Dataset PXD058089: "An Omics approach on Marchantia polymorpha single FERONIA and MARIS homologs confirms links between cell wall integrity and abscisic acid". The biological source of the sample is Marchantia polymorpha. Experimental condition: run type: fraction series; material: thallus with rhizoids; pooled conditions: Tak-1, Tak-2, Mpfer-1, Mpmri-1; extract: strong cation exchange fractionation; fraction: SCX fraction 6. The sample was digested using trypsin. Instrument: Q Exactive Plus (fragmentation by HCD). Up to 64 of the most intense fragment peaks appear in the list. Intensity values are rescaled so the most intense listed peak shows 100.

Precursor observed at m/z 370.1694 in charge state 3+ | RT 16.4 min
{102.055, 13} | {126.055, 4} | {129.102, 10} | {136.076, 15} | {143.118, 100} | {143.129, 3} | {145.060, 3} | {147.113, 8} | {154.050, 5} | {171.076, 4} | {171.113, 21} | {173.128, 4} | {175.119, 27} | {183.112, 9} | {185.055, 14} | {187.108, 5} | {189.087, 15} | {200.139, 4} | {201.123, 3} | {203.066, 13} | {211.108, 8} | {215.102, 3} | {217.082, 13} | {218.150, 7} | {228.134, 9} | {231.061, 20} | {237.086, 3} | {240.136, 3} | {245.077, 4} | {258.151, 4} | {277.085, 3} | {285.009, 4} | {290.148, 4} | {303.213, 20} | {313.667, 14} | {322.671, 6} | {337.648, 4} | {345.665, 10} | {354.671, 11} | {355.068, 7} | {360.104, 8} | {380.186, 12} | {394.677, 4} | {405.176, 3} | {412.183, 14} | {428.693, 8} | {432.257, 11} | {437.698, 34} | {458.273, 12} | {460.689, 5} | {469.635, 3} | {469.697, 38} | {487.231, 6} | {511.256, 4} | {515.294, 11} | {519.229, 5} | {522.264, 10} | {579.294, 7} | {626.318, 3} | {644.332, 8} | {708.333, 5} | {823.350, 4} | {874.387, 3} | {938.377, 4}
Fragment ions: imm E = 102.06, a2+ = 143.12, b2+ = 171.11, y1+ = 175.12, internal VD-CO = 187.11, internal DD-CO = 203.07, internal VD = 215.10, internal DE-CO = 217.08, internal DD = 231.06, internal DE = 245.08, y4-CH4SO++ = 258.15, internal EM(ox) = 277.09, y4++ = 290.15, y2+ = 303.21, y5-CH4SO++ = 322.67, y5-H2O++ = 345.67, y5++ = 354.67, internal DDE = 360.10, y6-CH4SO++ = 380.19, y6++ = 412.18, y3+ = 432.26, y7-CH4SO++ = 437.70, y7-H2O++ = 460.69, y7++ = 469.70, y8-CH4SO++ = 487.23, y4-CH4SO+ = 515.29, y8++ = 519.23, y4+ = 579.29, y5-CH4SO+ = 644.33, y5+ = 708.33, y6+ = 823.35, y7-CH4SO+ = 874.39, y7+ = 938.38
Proposed peptide: AVDDEM(ox)EKR
Confidence in the match: firm
Modifications: oxidation on M6; Elemental formula: C43H73N13O19S; Calculated monoisotopic mass: 1107.4866 Da; Explained intensity: 69%; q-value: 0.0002; Measured neutral mass: 1107.486 Da; Residues the ladder does not order: none